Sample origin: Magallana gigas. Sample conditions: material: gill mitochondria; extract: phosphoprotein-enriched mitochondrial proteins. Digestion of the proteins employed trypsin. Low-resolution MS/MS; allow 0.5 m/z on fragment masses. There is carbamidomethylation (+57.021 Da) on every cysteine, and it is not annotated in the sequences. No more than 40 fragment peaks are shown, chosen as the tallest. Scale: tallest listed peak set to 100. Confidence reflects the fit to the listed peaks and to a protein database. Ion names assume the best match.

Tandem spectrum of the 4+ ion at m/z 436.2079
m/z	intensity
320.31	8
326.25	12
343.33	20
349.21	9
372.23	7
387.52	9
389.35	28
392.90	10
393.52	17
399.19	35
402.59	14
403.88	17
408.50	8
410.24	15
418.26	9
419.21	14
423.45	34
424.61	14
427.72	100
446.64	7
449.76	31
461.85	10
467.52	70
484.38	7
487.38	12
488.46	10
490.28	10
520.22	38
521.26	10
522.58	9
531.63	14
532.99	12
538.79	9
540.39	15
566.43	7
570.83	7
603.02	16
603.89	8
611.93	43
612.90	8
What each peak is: {"389.35": "y3", "520.22": "y4", "427.72": "y7++", "467.52": "y12+++", "343.33": "b3", "611.93": "b11++", "372.23": "y3-NH3", "326.25": "b3-NH3 or b9+++", "521.26": "y4 iso1"}
Proposed peptide: KVDTHVHASSCMNQK
Conf.: high
Modifications: only the fixed ones | Elemental formula: C70H116N24O24S2 | Precursor mass error: -0.6 ppm | Share of listed intensity explained: 45% | Backbone bonds with an ion: 4 of 14 | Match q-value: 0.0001 | Measured neutral mass: 1740.802 Da | Order not shown by the fragments: K1-D3, T4-A8, S9-C11, N13-K15